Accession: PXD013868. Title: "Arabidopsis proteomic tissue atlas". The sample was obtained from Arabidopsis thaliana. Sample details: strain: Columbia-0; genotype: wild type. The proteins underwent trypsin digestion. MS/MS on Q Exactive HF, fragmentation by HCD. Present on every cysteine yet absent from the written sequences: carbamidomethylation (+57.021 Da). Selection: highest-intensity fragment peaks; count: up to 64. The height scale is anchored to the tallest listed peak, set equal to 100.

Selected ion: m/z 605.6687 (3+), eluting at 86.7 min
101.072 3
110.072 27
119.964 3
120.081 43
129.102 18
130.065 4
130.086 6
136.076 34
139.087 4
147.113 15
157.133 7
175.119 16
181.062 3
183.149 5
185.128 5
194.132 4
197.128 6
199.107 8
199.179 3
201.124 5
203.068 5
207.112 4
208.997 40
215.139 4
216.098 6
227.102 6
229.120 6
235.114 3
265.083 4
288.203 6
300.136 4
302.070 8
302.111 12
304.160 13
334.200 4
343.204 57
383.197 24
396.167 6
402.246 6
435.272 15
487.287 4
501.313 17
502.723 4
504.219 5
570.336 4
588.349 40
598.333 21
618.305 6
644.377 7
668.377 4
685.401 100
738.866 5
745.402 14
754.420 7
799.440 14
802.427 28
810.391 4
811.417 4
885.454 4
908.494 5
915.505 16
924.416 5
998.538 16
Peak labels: 175.119 = y1 +R | 288.203 = y2 +L | 402.246 = y3 +N | 501.313 = y4 +V | 588.349 = y5 +S | 685.401 = y6 +P | 343.204 = y6 2+ | 799.440 = y7 +N | 185.128 = b2 +AL | 435.272 = b4 +IH | 598.333 = b5 +Y | 745.402 = b6 +F | 802.427 = b7 +G | 915.505 = b8 +L | 570.336 = y5-H2O | 668.377 = y6-NH3 | 334.200 = y6-H2O 2+ | 998.538 = b9-H2O | 157.133 = a2 | 197.128 = int(LT-H2O) | 215.139 = int(LT) | 216.098 = int(TN) | 110.072 = imm H | 120.081 = imm F | 136.076 = imm Y
ID: ALIHYFGLTNPSVNLR
Confidence: confident
Monoisotopic mass: 1813.9839 Da | Mass error: +0.2 ppm | Share of listed intensity explained: 65% | Bond coverage: 13 of 15 | Observed mass: 1813.984 Da